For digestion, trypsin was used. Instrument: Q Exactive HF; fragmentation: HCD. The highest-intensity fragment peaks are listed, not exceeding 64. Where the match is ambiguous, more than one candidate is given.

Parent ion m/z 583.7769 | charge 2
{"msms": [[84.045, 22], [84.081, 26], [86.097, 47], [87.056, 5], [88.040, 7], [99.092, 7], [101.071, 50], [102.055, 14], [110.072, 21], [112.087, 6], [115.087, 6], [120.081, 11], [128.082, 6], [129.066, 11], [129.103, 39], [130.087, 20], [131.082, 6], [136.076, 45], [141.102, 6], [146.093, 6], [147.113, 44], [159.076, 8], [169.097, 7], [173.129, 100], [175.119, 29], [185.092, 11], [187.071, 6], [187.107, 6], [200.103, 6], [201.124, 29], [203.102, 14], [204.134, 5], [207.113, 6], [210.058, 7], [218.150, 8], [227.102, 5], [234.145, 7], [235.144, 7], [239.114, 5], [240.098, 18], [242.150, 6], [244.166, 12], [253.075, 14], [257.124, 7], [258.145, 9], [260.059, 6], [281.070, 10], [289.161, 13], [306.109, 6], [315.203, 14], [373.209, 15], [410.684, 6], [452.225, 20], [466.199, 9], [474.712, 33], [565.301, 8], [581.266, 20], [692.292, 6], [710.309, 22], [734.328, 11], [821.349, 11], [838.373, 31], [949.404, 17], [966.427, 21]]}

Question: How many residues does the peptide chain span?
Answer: Number of residues: 9.

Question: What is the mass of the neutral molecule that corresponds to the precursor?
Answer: 1165.539 Da, the result of (m/z minus 1.00728) times 2.

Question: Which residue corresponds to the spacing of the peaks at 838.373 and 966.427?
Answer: It works out to 128.054, which fits glutamine (Q) (residue mass 128.059).

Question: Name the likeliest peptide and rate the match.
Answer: SLQQEEYNR - 0.99

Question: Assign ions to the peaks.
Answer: 84.05 is imm E-18, 86.10 is imm L/I, 87.06 is imm N, 101.07 is imm Q, 102.06 is imm E, 112.09 is imm R-17, 136.08 is imm Y, 173.13 is a2, 175.12 is y1, 201.12 is b2, 242.15 is internal LQ, 257.12 is internal QQ, 289.16 is y2, 410.68 is y6-18^2+, 452.23 is y3, 474.71 is y7-18^2+, 581.27 is y4, 692.29 is y5-18, 710.31 is y5, 821.35 is y6-17, 838.37 is y6, 949.40 is y7-17, 966.43 is y7

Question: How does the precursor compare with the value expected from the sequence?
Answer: The error is +2.5 ppm relative to the theoretical m/z of 583.7755.

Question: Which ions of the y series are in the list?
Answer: y1, y2, y3, y4, y5, y6 and y7.

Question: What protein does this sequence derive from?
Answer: Arsenite inducible RNA associated protein (Aip-1) (aip-1, Q6R023, Caenorhabditis elegans), residues 204 to 212.